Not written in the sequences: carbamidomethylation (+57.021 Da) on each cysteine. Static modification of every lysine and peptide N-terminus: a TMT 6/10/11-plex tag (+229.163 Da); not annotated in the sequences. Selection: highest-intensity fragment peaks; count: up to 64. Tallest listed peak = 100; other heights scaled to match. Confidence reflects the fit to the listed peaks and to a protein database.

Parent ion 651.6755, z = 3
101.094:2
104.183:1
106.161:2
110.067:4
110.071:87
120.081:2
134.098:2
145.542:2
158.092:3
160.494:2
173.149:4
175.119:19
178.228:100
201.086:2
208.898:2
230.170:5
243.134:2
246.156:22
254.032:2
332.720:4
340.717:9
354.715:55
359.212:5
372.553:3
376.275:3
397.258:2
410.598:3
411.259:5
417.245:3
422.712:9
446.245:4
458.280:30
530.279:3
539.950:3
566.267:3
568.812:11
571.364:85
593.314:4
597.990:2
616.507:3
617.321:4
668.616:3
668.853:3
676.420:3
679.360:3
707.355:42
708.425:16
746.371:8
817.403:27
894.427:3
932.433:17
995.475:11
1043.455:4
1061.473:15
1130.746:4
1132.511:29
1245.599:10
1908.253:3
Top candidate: EVIHLAEDAEAELER
Confidence: 99%
Alternatives: n/a
Modified residues: only the fixed ones | Calculated monoisotopic mass: 1952.0054 Da | Error: -0.4 ppm | Share of listed intensity explained: 62% | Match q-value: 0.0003 | Source protein: Alpha-1,3-mannosyl-glycoprotein 2-beta-N-acetylglucosaminyltransferase (Mgat1, Q09325) | Taxon: Rattus norvegicus
Ion assignments: 110.071 imm(H); 158.092 y1-17; 175.119 y1; 201.086 int(AE); 230.170 intact tag; 243.134 int(EL); 354.715 b4(2+); 359.212 b1; 411.259 b5(2+); 417.245 y3; 458.280 b2; 568.812 b8(2+); 571.364 b3; 617.321 y5; 668.853 b10(2+); 708.425 b4; 746.371 y6; 817.403 y7; 932.433 y8; 1043.455 y9-18; 1061.473 y9; 1132.511 y10; 1245.599 y11

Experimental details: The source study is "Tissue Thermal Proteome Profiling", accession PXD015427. The specimen is from Rattus norvegicus. Thermal proteome profiling is applied to tissues from animals dosed with the histone deacetylase inhibitor panobinostat, and to whole blood, to map proteome-wide thermal stability and organ-specific target and off-target engagement. Samples heated across a temperature range are multiplexed with TMT10 labels, so each run holds several temperature points. Peptides were generated by digestion with trypsin. Spectra from Q Exactive, fragmentation method HCD.